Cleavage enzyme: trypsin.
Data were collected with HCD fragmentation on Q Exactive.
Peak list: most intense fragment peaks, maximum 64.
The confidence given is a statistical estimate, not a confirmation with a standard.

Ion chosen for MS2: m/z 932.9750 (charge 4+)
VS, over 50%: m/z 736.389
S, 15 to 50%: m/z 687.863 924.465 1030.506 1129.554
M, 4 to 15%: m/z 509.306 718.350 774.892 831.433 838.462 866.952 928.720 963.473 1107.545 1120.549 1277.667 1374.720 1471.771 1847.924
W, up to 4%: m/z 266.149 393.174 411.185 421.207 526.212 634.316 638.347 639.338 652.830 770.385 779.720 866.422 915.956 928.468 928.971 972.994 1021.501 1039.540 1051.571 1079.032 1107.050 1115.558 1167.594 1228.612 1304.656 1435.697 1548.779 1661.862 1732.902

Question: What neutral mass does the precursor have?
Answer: The value is 3727.871 Da, the product of (m/z − 1.00728) and 4.

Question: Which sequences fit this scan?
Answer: DSERPEIVLQHMLIADPDPTPPPENVSLEPPAPK
Reliability: 0.99

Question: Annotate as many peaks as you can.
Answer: int(PPA) (266.149) | int(PDPT) (411.185) | int(PPPE) (421.207) | y5 (509.306) | int(PPPENV) (634.316) | y6 (638.347) | y12^2+ (639.338) | b11^2+ (652.830) | y13^2+ (687.863) | b12^2+ (718.350) | y14^2+ (736.389) | b13^2+ (774.892) | b14^2+ (831.433) | y8 (838.462) | b15^2+ (866.952) | b16-17^2+ (915.956) | b16^2+ (924.465) | precursor-18^4+ (928.468) | precursor-17^4+ (928.720) | precursor-17^4+ isotope (928.971) | b17^2+ (972.994) | b18-18^2+ (1021.501) | b18^2+ (1030.506) | b9 (1039.540) | y10 (1051.571) | b19^2+ (1079.032) | b20-18^2+ (1120.549) | b20^2+ (1129.554) | b10 (1167.594) | y12 (1277.667) | b11 (1304.656) | y13 (1374.720) | b12 (1435.697) | y14 (1471.771) | b13 (1548.779) | b14 (1661.862) | b15 (1732.902) | b16 (1847.924)

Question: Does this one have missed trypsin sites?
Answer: Missed cleavages: none.